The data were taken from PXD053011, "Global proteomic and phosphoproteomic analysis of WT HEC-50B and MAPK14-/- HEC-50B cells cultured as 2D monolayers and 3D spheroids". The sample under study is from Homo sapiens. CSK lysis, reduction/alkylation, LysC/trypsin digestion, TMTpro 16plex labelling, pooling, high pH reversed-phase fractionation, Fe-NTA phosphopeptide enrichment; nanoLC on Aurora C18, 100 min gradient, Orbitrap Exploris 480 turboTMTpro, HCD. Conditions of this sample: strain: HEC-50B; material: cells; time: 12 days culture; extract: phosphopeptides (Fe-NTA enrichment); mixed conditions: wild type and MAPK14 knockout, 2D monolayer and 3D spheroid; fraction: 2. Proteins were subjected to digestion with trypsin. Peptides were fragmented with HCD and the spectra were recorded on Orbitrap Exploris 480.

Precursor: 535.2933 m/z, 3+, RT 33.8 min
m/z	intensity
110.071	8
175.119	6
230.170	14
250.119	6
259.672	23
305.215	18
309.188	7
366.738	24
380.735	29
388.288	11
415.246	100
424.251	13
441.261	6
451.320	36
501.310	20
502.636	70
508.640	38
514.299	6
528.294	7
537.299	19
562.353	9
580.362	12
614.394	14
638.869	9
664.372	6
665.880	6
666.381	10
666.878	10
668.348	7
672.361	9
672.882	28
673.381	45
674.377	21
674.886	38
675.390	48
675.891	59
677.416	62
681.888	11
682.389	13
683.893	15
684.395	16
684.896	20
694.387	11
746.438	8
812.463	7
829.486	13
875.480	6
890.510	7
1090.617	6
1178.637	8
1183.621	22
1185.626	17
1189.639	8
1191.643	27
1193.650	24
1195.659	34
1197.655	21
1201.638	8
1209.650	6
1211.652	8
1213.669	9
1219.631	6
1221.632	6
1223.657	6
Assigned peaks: y1 = 451.320 | y2 = 580.362 | y3 = 677.416 | b2++ = 259.672 | b4++ = 380.735 | y2-H2O = 562.353 | y4-H3PO4 = 746.438 | y5-H3PO4 = 875.480 | b2-NH3 = 501.310 | b3-NH3 = 614.394 | b5-H3PO4 = 829.486 | b5-H3PO4++ = 415.246 | b7-H3PO4++ = 528.294 | prec-H3PO4+++ = 502.636 | tag ion = 305.215
Hits:
* [+304.2071]-GRIES[+79.9663]PEK[+304.2071] [almost certain, 99%]
Modifications: a TMTpro tag on the N-terminus, phosphorylation on S5 and a TMTpro tag on K8
Formula: C54[13C]14H117N14[15N]4O23P
Precursor error: -2.9 ppm
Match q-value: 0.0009
Organism: Homo sapiens
Precursor neutral mass: 1602.858 Da